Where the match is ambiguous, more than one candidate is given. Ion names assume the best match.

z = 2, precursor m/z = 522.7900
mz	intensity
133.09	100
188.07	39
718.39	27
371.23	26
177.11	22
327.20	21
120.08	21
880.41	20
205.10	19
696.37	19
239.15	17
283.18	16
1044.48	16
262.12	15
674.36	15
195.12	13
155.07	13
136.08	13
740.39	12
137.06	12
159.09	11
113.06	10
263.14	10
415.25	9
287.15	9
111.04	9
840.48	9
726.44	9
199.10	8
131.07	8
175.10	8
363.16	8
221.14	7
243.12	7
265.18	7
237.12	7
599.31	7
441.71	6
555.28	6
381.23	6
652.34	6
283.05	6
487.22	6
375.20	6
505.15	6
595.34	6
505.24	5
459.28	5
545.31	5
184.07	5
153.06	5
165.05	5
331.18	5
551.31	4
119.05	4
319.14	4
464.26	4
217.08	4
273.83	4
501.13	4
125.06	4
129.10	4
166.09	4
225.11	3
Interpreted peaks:
Imm-W: 159.09
y1: 205.10
y2: 262.12
y3: 319.14
b3: 371.23
y5: 545.31
b5-H2O: 595.34
y6: 674.36
b6: 726.44
b8: 840.48
Best match: KELELLGGW 99%
Chemical formula: C49H77N11O14
Calculated mass: 1043.5651 Da
Error: +0.3 ppm
Matched intensity: 16%
Precursor neutral mass: 1043.565 Da

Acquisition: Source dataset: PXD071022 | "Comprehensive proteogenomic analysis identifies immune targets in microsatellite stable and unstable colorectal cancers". The material is from Homo sapiens. The sample: material: primary tumor tissue (sigmoid colon); clinical group: colon adenocarcinoma; extract: HLA class I peptides (W6/32 immunoprecipitation). These peptides were analyzed without prior protease digestion. MS instrument: Orbitrap Ascend.